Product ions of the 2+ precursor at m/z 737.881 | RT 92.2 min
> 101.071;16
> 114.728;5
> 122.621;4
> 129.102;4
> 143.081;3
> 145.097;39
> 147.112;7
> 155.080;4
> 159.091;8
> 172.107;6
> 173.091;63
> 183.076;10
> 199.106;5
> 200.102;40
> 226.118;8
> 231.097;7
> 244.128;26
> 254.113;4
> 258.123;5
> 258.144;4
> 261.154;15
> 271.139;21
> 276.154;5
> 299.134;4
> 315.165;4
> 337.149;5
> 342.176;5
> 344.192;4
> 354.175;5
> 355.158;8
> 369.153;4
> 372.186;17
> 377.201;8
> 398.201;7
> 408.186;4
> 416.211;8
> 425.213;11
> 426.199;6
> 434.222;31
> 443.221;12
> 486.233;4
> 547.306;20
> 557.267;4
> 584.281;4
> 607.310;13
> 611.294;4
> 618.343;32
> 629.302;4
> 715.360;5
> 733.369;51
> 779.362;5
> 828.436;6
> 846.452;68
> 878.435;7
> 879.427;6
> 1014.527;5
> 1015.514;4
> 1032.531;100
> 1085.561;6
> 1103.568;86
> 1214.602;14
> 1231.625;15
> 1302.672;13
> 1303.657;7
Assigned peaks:
y_1 +K	147.112
y_2 +E	276.154
y_3 +T	377.201
y_4 +G	434.222
y_5 +L	547.306
y_6 +A	618.343
y_7 +D	733.369
y_8 +L	846.452
y_9 +W	1032.531
y_10 +A	1103.568
y_11 +Q	1231.625
y_12 +A	1302.672
b_2 +TA	173.091
b_3 +A	244.128
b_4 +Q	372.186
b_5 +A	443.221
b_6 +W	629.302
y_1-18	129.102
y_2-18	258.144
y_4-18	416.211
y_7-18	715.360
y_8-18	828.436
y_9-18	1014.527
y_9-17	1015.514
y_10-18	1085.561
y_11-17	1214.602
y_11-18^2+	607.310
b_2-18	155.080
b_3-18	226.118
b_4-18	354.175
b_4-17	355.158
b_5-18	425.213
b_5-17	426.199
b_6-18	611.294
a_2	145.097
a_4	344.192
int AA	143.081
int AQ-28	172.107
int AQ	200.102
int TE	231.097
int AW	258.123
int AAQ	271.139
int AAQA	342.176
int AWLD	486.233
immonium Q	101.071
immonium W	159.091
Peptide call: TAAQAWLDALGTEK [very strong]
Mods: none; Molecular formula: C65H103N17O22; Bonds covered: 12 of 13; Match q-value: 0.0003; Neutral mass: 1473.747 Da

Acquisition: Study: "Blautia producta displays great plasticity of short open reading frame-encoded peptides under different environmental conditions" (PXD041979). Source species: Blautia producta ATCC 27340 = DSM 2950. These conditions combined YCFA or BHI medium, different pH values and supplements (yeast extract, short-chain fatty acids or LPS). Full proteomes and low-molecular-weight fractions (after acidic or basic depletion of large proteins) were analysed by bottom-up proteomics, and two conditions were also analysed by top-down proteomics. Conditions of this sample: strain: DSM 2950; genome: CP039126; material: cells; time: exponential phase; medium: YCFA; extract: low-molecular-weight fraction, basic depletion (ACN/TEAB). Proteolysis was carried out with trypsin. The fragmentation method was HCD.